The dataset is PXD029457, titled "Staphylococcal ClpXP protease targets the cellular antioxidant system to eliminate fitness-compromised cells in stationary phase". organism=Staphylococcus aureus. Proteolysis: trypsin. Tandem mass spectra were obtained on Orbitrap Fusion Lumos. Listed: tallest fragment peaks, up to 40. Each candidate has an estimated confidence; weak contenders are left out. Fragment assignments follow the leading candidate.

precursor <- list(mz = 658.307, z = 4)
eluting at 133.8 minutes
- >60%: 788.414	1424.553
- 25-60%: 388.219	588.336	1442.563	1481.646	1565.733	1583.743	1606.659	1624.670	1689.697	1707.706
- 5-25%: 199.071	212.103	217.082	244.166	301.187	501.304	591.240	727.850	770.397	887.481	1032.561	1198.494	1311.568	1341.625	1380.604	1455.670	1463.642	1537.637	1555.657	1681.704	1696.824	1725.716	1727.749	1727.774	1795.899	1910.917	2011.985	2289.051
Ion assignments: 212.103 int(PN) | 217.082 a2 | 244.166 y2 | 301.187 y3 | 388.219 y4 | 501.304 y5 | 588.336 y6 | 591.240 int(PNYTD) | 727.850 y14(2+) | 770.397 y8-H2O | 788.414 y8 | 887.481 y9 | 1341.625 y13 | 1424.553 b12-H2O | 1442.563 b12 | 1537.637 b13-H2O | 1555.657 b13 | 1565.733 y15-H2O | 1583.743 y15 | 1624.670 b14-H2O | 1696.824 y16 | 1725.716 b15-H2O | 1795.899 y17 | 1910.917 y18 | 2011.985 y19
Proposed sequence: EDPNYTDVIELDLSTVEASLSGPK with a calcium ion in place of two protons (+37.947 Da) (unlocalised)
Chance of being right: 90%
Source protein: Aconitate hydratase A (acnA, P63433)
Neutral mass: 2629.199 Da